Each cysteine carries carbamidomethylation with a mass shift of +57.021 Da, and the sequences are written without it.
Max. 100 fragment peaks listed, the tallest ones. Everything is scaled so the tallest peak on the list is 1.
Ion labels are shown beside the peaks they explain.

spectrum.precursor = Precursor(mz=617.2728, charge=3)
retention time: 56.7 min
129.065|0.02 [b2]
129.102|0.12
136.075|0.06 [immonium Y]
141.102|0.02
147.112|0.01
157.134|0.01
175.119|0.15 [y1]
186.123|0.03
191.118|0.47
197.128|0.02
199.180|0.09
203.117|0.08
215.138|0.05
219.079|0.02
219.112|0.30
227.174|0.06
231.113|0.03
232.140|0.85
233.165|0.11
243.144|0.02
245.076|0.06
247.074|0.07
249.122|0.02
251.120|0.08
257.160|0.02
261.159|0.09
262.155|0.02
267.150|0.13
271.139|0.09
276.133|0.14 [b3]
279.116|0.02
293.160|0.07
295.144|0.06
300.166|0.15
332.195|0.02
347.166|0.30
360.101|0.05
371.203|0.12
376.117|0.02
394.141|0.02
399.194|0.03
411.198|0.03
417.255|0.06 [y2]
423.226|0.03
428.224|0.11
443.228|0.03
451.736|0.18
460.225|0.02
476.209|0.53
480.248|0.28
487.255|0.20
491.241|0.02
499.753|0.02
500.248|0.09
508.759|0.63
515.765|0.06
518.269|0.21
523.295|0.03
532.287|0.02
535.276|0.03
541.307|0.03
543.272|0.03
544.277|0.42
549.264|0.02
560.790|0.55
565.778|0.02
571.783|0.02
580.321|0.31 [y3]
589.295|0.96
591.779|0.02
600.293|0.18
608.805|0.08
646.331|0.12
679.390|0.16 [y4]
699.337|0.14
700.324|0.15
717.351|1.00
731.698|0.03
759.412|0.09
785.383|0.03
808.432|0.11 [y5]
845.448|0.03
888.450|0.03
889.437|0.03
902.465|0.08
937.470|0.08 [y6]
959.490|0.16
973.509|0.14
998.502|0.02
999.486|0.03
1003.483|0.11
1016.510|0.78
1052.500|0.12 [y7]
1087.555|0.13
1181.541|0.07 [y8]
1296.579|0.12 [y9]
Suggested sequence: GAFFMDEDEEVYK(gg)R
Chance of being right: 90%
Formula: C81H116N20O28S
Calculated monoisotopic mass: 1848.7989 Da
Error: -1.2 ppm
Bond coverage: 11 of 13
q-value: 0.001
Protein match: Microfibrillar-associated protein 1A (Mfap1a, C0HKD8)
Protein positions: 345-358

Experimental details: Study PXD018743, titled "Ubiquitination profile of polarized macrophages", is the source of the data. The sample was prepared from Mus musculus. Recorded for this sample: material: macrophages; treatment: vehicle (PBS); extract: K-ε-GG ubiquitin remnant peptide enrichment. Cleavage enzyme: trypsin. Recorded with HCD fragmentation (instrument: Q Exactive).